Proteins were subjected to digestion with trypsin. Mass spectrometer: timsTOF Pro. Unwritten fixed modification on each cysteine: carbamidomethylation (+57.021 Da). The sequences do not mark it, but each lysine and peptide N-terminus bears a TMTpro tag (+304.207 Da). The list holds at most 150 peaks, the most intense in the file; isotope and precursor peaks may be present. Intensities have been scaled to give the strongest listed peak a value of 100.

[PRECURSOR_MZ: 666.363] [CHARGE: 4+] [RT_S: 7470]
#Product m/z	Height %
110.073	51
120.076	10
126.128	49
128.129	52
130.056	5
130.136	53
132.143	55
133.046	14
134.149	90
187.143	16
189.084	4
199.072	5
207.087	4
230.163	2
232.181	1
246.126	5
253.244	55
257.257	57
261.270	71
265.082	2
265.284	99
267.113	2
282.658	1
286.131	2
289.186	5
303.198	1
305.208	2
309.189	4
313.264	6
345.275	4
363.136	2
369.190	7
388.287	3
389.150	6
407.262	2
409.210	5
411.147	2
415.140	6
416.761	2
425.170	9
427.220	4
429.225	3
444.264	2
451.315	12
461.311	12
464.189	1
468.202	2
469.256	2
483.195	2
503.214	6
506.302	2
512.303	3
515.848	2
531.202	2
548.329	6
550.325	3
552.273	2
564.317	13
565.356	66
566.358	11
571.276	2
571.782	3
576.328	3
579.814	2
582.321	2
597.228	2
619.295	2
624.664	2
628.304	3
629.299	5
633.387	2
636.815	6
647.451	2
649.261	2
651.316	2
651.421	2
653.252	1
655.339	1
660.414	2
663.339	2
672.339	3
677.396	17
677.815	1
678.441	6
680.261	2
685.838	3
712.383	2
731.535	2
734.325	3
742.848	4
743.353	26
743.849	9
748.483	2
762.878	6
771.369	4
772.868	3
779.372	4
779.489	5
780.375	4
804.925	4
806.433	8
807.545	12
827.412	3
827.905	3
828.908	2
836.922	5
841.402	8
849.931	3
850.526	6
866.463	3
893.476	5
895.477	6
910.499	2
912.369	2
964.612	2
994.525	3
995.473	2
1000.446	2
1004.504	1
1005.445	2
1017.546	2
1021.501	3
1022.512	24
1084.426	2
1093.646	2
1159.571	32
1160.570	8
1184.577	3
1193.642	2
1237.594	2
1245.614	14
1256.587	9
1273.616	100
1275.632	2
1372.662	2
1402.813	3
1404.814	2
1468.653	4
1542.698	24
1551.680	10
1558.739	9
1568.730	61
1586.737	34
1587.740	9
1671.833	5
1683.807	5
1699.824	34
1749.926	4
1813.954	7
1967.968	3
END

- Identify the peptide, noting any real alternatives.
  VCIESEHNPDTLLATLNK
Posterior probability: 99%
Other candidates: none

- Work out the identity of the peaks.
  451.315: y1, 565.356: y2, 678.441: y3, 779.489: y4, 850.526: y5, 564.317: b2, 677.396: b3, 806.433: b4, 893.476: b5, 1022.512: b6, 1159.571: b7, 1273.616: b8, 685.838: b9(2+), 743.353: b10(2+), 1586.737: b11, 1699.824: b12, 548.329: y2-NH3, 416.761: y5-H2O(2+), 1004.504: b6-H2O, 571.276: b7-H2O(2+), 1256.587: b8-NH3, 628.304: b8-H2O(2+), 1468.653: b10-NH3, 1568.730: b11-H2O, 841.402: b12-H2O(2+), 1967.968: b15-NH3, 1245.614: a8, 1558.739: a11, 1671.833: a12, 427.220: int PDTL, 464.189: int HNPD, 110.073: imm. H, 126.128: reporter, 128.129: reporter, 130.136: reporter, 132.143: reporter, 134.149: reporter, 566.358: y2 iso1, 743.849: b10(2+) iso1, 1160.570: b7 iso1, 1587.740: b11 iso1

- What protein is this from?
  Copper transport protein ATOX1 (Atox1, A0A9J7GE91), residues 61 to 78.

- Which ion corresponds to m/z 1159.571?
  For m/z 1159.571, the assignment is b7: the first 7 residues (VCIESEH), charge 1+.